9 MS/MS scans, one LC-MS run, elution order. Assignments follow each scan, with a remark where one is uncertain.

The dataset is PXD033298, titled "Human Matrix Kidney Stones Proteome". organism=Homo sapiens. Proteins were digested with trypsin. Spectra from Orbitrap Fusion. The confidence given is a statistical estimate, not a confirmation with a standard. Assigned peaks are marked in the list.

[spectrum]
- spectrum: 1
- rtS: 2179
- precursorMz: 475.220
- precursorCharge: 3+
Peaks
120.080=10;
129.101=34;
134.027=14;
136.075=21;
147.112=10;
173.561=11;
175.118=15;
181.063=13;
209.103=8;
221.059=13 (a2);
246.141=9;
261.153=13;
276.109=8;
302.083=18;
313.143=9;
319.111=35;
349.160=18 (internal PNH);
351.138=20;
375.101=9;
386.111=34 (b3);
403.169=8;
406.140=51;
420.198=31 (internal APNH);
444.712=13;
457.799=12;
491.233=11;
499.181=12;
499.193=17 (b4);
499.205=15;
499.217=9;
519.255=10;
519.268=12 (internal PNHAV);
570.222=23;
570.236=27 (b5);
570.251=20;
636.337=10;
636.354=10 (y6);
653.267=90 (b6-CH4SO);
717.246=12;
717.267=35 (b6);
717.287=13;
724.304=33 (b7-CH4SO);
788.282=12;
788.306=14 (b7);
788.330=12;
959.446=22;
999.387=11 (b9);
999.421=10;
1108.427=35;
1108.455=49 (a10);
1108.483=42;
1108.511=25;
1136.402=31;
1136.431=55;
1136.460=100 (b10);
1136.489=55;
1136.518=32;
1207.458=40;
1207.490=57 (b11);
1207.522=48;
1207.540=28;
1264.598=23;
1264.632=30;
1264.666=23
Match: SC[+58.0055]HLAM[+15.9949]APNHAVV, moderate

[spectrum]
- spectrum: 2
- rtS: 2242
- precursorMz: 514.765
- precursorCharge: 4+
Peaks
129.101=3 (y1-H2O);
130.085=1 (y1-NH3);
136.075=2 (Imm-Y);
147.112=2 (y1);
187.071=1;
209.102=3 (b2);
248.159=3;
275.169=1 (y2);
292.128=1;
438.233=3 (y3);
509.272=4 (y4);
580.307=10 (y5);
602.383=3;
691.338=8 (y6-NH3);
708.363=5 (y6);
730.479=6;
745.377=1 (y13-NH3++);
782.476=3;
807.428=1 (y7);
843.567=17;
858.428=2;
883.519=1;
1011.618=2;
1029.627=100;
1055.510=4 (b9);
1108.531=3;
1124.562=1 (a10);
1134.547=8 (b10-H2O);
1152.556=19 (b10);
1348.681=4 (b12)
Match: AHHFGKEFTPPVQAAYQK, very strong

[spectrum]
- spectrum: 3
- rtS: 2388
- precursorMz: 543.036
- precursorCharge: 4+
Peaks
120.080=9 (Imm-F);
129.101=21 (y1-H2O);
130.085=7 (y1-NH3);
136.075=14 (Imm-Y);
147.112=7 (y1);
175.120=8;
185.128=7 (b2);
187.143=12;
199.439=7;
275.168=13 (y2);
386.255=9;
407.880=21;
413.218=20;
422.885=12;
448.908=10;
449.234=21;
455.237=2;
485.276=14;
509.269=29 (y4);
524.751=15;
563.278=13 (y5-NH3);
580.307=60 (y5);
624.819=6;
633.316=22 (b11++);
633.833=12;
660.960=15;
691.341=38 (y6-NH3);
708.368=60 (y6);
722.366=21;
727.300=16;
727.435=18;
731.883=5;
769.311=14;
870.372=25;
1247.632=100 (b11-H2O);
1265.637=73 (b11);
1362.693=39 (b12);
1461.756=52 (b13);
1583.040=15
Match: LAHHFGKEFTPPVQAAYQK, strong

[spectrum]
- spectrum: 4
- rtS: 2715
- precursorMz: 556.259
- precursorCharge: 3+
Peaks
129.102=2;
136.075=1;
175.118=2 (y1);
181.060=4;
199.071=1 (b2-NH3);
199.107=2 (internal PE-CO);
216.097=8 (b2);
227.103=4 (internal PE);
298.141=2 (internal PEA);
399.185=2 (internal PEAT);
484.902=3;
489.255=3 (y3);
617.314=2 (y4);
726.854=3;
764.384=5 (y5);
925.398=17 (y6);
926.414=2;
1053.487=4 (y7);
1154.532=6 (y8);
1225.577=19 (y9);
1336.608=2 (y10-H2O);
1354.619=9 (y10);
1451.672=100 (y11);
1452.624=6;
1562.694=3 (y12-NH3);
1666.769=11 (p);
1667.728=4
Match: SQPEATKC[+58.0055]FQWQR, strong

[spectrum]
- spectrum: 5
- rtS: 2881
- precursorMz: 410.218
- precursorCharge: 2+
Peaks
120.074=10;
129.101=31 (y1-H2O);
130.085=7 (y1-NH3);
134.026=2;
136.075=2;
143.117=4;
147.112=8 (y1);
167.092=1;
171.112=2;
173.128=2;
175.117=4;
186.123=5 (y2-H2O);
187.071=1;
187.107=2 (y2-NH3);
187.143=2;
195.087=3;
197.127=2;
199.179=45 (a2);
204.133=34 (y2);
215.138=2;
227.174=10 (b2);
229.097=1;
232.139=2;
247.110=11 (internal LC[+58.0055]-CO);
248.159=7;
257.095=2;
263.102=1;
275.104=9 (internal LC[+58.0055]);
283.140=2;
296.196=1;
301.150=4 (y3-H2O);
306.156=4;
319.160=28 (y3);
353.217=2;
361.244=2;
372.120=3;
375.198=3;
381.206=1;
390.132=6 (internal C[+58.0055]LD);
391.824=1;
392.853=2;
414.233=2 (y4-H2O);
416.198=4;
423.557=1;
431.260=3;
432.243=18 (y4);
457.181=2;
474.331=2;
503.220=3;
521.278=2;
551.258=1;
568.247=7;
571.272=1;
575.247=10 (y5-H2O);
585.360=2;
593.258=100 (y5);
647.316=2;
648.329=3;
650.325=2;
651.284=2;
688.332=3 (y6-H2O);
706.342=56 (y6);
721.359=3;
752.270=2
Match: LLC[+58.0055]LDGK, strong

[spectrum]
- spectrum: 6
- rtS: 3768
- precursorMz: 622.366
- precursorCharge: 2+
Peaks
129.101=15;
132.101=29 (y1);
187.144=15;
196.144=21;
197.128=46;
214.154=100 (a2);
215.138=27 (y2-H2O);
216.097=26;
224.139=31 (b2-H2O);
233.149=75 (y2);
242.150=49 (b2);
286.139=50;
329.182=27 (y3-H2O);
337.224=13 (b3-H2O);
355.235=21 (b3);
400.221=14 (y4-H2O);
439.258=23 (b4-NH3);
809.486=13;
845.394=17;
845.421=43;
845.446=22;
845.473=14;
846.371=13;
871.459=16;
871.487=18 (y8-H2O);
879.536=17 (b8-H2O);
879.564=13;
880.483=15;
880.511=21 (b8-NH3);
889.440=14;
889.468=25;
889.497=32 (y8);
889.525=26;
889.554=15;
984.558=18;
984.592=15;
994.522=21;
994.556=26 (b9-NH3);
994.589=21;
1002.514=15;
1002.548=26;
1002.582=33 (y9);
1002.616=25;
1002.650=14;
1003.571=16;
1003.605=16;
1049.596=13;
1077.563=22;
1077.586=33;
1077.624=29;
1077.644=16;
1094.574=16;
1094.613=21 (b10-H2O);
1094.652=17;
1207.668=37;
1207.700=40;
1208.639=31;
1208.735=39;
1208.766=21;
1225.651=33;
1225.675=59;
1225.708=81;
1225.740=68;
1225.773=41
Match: QLLTKELANTI, moderate

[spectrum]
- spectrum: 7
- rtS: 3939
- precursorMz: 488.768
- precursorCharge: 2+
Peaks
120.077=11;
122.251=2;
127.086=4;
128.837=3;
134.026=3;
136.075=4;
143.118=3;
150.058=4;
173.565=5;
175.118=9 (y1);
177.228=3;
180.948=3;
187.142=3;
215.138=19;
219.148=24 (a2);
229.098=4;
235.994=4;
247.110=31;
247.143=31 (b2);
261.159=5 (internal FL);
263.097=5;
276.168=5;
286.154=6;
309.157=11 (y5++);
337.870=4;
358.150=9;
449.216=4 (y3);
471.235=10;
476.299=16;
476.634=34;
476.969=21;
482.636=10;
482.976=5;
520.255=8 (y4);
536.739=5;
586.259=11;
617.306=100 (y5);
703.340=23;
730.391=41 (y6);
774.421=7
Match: VFLPALC[+58.0055]R, strong

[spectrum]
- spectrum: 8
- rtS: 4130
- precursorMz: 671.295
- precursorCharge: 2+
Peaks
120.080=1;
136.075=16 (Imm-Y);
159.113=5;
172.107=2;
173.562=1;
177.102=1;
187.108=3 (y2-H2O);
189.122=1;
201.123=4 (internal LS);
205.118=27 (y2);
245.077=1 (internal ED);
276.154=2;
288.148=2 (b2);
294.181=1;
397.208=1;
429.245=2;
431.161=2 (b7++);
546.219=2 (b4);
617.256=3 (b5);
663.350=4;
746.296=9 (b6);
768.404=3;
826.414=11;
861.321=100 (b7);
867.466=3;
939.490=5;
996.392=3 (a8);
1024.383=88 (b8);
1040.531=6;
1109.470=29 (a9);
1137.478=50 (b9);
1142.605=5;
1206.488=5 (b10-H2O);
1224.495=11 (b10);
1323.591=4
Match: RMPC[+58.0055]AEDYLSV, strong

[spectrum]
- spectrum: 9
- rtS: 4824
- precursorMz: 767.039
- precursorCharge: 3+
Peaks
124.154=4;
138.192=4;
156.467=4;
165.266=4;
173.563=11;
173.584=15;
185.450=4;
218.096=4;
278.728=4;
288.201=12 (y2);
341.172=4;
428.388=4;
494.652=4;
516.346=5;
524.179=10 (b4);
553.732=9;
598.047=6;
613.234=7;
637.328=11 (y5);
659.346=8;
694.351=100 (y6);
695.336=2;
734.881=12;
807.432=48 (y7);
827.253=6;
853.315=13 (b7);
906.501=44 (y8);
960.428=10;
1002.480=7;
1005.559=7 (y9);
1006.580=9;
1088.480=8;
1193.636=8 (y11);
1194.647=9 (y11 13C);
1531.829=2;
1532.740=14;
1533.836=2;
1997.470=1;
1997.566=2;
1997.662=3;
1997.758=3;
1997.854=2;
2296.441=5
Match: SC[+58.0055]FQSQNPGVSTVVLGAYDLR, strong